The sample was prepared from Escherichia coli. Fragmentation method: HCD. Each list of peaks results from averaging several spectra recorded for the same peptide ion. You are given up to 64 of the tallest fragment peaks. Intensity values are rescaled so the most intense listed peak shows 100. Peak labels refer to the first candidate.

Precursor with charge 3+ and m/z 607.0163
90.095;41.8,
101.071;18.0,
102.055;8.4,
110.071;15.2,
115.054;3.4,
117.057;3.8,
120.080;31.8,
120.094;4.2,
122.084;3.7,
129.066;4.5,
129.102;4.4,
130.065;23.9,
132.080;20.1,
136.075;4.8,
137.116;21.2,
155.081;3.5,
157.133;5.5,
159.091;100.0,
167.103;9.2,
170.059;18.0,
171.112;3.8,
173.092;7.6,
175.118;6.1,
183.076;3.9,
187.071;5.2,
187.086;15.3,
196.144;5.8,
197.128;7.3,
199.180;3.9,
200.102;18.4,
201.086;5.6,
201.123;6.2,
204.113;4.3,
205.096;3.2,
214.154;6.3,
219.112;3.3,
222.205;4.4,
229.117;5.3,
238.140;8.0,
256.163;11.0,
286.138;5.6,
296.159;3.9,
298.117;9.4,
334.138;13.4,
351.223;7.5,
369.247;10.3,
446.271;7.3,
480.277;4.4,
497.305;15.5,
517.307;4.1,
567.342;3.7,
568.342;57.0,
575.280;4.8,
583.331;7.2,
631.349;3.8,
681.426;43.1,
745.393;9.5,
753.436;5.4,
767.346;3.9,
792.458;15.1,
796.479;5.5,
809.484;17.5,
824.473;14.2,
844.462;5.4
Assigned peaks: 101.071 immonium Q, 120.080 immonium F, 129.066 internal GA, 159.091 immonium W, 171.112 internal LG, 187.071 internal AD, 200.102 internal AQ, 201.123 internal DL-28, 219.112 internal FA, 222.205 a2, 229.117 internal DL, 256.163 y2, 286.138 internal DLG, 334.138 internal FAD, 369.247 y3, 480.277 y4-17, 497.305 y4, 568.342 y5, 583.331 b5, 681.426 y6, 753.436 b7, 792.458 y7-17, 796.479 a8, 809.484 y7, 824.473 b8
Shortlist: {"K[Label:13C(6)15N(2)]IFADLGAWQIAQLAR[Label:13C(6)15N(4)]": "very strong"}
Mods: a heavy SILAC label on K1 and a heavy SILAC label on R16
Formula: C72[13C]12H133N17[15N]6O21
Monoisotopic mass: 1818.0271 Da
From protein: Acetyl-coenzyme A carboxylase carboxyl transferase subunit alpha (accA, P0ABD5)
Protein positions: 53-68
Species: Escherichia coli